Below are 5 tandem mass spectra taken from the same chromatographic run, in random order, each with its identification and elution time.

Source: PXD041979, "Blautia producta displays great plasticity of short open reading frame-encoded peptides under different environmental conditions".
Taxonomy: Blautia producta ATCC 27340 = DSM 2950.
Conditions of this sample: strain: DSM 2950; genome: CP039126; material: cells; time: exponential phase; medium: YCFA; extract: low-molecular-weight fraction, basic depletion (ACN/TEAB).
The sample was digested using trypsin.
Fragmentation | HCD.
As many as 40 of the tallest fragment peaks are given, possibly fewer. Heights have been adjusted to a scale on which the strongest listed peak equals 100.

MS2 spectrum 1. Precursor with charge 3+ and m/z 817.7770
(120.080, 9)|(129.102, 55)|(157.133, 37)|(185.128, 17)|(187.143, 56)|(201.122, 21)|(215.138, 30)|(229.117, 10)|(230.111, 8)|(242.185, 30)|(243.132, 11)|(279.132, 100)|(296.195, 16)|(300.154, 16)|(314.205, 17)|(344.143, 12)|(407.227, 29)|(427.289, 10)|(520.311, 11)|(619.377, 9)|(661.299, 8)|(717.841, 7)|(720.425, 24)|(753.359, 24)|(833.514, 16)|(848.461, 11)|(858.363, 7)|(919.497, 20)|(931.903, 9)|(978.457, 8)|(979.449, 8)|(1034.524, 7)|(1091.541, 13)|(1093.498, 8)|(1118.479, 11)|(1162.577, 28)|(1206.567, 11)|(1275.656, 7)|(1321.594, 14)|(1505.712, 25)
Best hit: AIDLNIHAADGALDDILTVLKPY
Confidence: high, 99%
Other contenders: none
Peaks accounted for: a_2 (157.13) | b_2 (185.13) | LT-CO internal (187.14) | TV internal (201.12) | LT internal (215.14) | ID internal (229.12) | LK internal (242.19) | y_2 (279.13) | LTV-H2O internal (296.20) | b_3 (300.15) | LTV internal (314.21) | LDD internal (344.14) | y_3 (407.23) | ILTV internal (427.29) | y_4 (520.31) | y_5 (619.38) | y_6 (720.43) | b_15++ (753.36) | y_7 (833.51) | b_8 (848.46) | b_9 (919.50) | b_10 (1034.52) | b_11 (1091.54) | b_12 (1162.58) | b_13 (1275.66) | b_15 (1505.71)
RT: 133.5 min

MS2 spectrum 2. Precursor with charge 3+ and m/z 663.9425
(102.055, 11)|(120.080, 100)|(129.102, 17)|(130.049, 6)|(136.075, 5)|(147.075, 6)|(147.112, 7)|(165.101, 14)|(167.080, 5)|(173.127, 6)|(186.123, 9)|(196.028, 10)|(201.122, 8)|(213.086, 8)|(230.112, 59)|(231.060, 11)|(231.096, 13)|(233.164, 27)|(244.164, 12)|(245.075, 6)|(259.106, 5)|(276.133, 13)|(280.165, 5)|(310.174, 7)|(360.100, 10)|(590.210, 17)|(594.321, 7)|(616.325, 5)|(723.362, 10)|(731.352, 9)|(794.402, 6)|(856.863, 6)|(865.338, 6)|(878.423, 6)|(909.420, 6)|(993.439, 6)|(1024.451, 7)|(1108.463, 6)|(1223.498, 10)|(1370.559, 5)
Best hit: FLDDEFDDDFDDEKPK
Confidence: high, 99%
Other contenders: none
Peaks accounted for: immonium E (102.06) | immonium F (120.08) | y_1-H2O (129.10) | y_1 (147.11) | DD internal (231.06) | a_2 (233.16) | y_2 (244.16) | DE internal (245.08) | DDE internal (360.10) | y_5 (616.33) | y_6 (731.35) | y_14++ (865.34) | y_7 (878.42) | y_8 (993.44) | y_9 (1108.46) | y_10 (1223.50) | y_11 (1370.56)
RT: 86.9 min

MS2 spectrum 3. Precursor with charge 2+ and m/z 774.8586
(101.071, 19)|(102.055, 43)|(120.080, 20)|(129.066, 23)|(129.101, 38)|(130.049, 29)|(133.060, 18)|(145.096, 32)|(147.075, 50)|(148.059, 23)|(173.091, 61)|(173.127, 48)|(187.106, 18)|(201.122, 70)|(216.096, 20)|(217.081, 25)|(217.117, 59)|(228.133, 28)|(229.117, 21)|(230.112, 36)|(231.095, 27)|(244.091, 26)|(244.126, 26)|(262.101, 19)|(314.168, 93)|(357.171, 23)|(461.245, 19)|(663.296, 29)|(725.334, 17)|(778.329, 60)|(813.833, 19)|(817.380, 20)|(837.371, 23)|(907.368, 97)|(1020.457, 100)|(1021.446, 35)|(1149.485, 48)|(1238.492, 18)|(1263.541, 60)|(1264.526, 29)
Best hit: TALNELEDSDTANR
Confidence: high, 99%
Other contenders: none
Peaks accounted for: immonium E (102.06) | a_2 (145.10) | b_2 (173.09) | y_4 (461.25) | y_6 (663.30) | y_7 (778.33) | y_8 (907.37) | y_9 (1020.46) | y_10 (1149.49) | y_11 (1263.54)
RT: 55.3 min

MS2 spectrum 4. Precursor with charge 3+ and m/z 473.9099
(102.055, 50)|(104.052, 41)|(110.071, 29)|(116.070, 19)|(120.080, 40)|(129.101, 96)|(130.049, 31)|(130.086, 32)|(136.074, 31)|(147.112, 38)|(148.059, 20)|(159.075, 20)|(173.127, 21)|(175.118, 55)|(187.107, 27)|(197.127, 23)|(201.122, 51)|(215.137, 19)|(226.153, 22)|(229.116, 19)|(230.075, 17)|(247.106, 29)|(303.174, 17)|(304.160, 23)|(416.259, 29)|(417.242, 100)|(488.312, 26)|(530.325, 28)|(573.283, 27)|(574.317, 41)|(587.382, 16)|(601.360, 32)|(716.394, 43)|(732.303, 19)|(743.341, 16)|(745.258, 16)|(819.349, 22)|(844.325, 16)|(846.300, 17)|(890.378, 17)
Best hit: SKEEVMDAIIQ(deam)R
Confidence: fairly high, 95%
Other contenders: none
Peaks accounted for: immonium E (102.06) | immonium M (104.05) | y_1 (175.12) | y_2 (304.16) | y_3 (417.24) | y_4 (530.33) | b_5 (573.28) | y_5 (601.36) | y_6 (716.39) | b_7 (819.35) | b_8 (890.38)
RT: 59.9 min

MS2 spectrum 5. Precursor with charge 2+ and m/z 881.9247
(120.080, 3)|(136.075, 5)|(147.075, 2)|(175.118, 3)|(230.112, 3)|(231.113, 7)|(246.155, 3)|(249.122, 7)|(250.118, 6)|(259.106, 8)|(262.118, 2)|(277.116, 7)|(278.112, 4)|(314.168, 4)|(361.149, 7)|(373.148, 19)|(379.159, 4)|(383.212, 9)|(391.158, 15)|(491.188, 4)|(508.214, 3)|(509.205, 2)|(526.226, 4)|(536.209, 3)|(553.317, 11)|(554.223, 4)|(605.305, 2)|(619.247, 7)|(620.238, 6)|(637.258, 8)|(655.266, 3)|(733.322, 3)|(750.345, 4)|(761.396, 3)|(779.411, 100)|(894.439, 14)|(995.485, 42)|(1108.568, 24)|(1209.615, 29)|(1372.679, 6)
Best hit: EFNYTITDPEGIHAR
Confidence: high, 99%
Other contenders: none
Peaks accounted for: immonium F (120.08) | immonium Y (136.08) | y_1 (175.12) | y_2 (246.16) | a_2 (249.12) | NY-CO internal (250.12) | b_2-H2O (259.11) | FN internal (262.12) | b_2 (277.12) | NY internal (278.11) | NYT-H2O internal (361.15) | b_3-H2O (373.15) | NYT internal (379.16) | y_3 (383.21) | b_3 (391.16) | a_4 (526.23) | b_4-H2O (536.21) | y_5 (553.32) | b_4 (554.22) | y_11++ (605.31) | b_5-H2O (637.26) | b_5 (655.27) | b_6-H2O (750.35) | y_7-H2O (761.40) | y_7 (779.41) | y_8 (894.44) | y_9 (995.49) | y_10 (1108.57) | y_11 (1209.62) | y_12 (1372.68)
RT: 68.8 min